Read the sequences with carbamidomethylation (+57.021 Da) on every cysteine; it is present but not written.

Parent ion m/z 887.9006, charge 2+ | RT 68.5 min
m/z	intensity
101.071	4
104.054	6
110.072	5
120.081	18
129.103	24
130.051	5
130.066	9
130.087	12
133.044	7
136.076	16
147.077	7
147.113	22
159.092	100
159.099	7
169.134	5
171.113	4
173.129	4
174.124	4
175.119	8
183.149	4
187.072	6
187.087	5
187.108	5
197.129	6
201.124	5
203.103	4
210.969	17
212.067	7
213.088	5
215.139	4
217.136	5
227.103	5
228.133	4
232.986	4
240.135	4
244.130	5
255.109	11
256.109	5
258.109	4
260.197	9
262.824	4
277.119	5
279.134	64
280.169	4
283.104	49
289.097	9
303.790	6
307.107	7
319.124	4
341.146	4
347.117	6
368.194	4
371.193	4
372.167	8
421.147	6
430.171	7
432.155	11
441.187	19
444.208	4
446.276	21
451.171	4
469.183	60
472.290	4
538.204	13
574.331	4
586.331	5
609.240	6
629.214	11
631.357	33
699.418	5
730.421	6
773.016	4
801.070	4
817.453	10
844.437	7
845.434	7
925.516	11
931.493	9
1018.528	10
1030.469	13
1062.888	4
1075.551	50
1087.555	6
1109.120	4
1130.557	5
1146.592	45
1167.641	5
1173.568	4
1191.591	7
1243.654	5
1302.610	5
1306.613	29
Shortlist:
- GN[Ammonia-loss]GAWCAGSNSVGQWIK	0.70
Precursor neutral mass: 1773.787 Da
Matched peaks:
immonium Q	101.071
y1-18	129.103
y1-17	130.087
immonium C(cam)	133.044
y1	147.113
immonium W	159.092
int SV	187.108
b3	212.067
int SVG	244.130
a4	255.109
y2	260.197
b4	283.104
int CAG	289.097
int WC-28	319.124
int WC	347.117
int GQW	372.167
a5	441.187
y3	446.276
b5-18	451.171
b5	469.183
y4	574.331
b6	629.214
y5	631.357
y6	730.421
y7	817.453
y8	931.493
y9	1018.528
y10	1075.551
y11	1146.592
y12	1306.613

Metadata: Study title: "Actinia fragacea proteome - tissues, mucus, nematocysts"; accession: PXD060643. Biological source: Actinia fragacea. Sample conditions: extract: SDT buffer protein extract, trypsin digest. Digestion of the proteins employed trypsin. The mass spectrometer used was Q Exactive HF, with HCD as the fragmentation method.